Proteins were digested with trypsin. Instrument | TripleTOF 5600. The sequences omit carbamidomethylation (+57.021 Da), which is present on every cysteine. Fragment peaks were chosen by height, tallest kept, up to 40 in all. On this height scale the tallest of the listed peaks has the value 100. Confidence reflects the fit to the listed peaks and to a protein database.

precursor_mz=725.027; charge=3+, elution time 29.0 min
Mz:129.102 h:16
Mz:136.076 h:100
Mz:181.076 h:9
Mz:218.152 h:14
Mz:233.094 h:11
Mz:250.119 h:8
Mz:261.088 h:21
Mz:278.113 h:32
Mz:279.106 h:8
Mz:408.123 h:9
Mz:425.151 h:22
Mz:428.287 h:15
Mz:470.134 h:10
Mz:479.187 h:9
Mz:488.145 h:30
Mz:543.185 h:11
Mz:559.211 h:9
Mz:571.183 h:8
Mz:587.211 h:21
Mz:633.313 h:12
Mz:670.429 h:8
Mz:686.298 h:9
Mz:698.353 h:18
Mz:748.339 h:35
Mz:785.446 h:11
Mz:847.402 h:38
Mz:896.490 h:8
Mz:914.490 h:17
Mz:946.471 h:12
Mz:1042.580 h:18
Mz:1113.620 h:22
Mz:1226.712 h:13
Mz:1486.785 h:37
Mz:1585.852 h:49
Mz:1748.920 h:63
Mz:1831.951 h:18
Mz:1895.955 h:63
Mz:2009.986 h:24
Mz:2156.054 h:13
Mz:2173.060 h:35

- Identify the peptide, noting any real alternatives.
  YNM[Oxidation]YVMEIAKEDKNPLAK
Confidence in the match: very high, 99%

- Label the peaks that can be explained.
  129.102 → y_1-H2O
136.076 → Imm-Y
218.152 → y_2
250.119 → a_2
261.088 → b_2-NH3
278.113 → b_2
408.123 → b_3-NH3
425.151 → b_3
428.287 → y_4
571.183 → b_4-NH3
670.429 → y_6
686.298 → b_11-NH3(2+)
785.446 → y_7
896.490 → y_8-H2O
914.490 → y_8
1042.580 → y_9
1113.620 → y_10
1226.712 → y_11
1486.785 → y_13
1585.852 → y_14
1748.920 → y_15
1831.951 → y_16-CH4SO
1895.955 → y_16
2009.986 → y_17
2173.060 → prec